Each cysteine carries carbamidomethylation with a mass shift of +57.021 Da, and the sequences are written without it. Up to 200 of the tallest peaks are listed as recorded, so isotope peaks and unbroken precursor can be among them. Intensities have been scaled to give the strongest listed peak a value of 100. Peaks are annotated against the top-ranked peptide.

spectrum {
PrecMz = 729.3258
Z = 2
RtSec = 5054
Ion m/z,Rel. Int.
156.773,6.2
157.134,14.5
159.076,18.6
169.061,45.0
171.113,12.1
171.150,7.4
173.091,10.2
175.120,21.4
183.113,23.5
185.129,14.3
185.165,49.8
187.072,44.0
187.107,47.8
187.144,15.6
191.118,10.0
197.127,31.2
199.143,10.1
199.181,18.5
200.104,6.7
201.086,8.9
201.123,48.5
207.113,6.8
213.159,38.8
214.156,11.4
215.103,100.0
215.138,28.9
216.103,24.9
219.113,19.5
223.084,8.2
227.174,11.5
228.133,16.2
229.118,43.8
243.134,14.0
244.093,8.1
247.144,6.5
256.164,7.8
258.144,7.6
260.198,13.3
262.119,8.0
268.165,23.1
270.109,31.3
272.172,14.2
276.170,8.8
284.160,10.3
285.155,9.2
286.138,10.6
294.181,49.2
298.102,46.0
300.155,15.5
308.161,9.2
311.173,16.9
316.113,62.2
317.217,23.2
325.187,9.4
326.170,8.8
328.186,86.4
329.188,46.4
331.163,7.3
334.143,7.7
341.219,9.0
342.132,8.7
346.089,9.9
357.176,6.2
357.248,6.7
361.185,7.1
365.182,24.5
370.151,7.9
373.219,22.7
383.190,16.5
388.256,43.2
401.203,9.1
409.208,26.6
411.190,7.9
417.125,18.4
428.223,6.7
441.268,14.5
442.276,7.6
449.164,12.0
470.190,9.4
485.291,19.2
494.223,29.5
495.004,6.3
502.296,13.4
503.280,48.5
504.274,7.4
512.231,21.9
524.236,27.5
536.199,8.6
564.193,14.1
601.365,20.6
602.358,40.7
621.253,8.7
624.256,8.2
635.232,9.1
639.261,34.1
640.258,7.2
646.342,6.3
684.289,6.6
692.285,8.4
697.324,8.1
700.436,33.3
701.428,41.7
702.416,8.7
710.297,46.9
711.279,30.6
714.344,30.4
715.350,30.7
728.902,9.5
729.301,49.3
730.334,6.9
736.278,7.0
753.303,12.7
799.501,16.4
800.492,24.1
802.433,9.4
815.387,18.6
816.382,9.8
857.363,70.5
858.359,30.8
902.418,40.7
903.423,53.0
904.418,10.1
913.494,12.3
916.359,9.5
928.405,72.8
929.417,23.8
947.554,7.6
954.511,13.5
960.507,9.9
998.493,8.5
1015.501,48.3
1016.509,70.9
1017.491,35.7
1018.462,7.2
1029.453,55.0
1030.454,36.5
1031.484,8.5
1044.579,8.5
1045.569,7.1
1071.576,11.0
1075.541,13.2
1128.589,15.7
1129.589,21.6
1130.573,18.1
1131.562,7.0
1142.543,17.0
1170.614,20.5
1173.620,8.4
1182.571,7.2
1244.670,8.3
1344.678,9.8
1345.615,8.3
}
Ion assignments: 159.076 is a2, 169.061 is b2-H2O, 187.072 is b2, 276.170 is y2-H2O, 294.181 is y2, 298.102 is b3-H2O, 300.155 is int(GEL), 316.113 is b3, 346.089 is int(DDD), 401.203 is int(GELT), 409.208 is y3, 411.190 is b4-H2O, 417.125 is int(ADDD), 449.164 is int(FADD), 512.231 is b5-H2O, 524.236 is y4, 621.253 is y5-H2O, 639.261 is y5, 640.258 is y5 isotope, 692.285 is y6-H2O, 710.297 is y6, 857.363 is y7, 858.359 is y7 isotope, 928.405 is y8, 1029.453 is y9, 1030.454 is y9 isotope, 1142.543 is y10
Candidate sequences:
#1 EGELTAFADDDFK	confident
Precursor mass error: +0.9 ppm
Protein: Nucleotide-binding protein Rmet_2899 (Rmet_2899, Q1LJA4)
Protein positions: 43-55
Observed mass: 1456.637 Da
Residues whose order the peaks leave open: E1-G2, F12-K13

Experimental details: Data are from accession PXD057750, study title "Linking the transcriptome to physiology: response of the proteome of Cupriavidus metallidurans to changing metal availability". The sample derives from Cupriavidus metallidurans CH34. Experimental condition: medium: Tris-buffered mineral salt medium with sodium gluconate. Enzyme used for proteolysis: trypsin. Mass spectrometer Orbitrap Exploris 480, fragmentation HCD.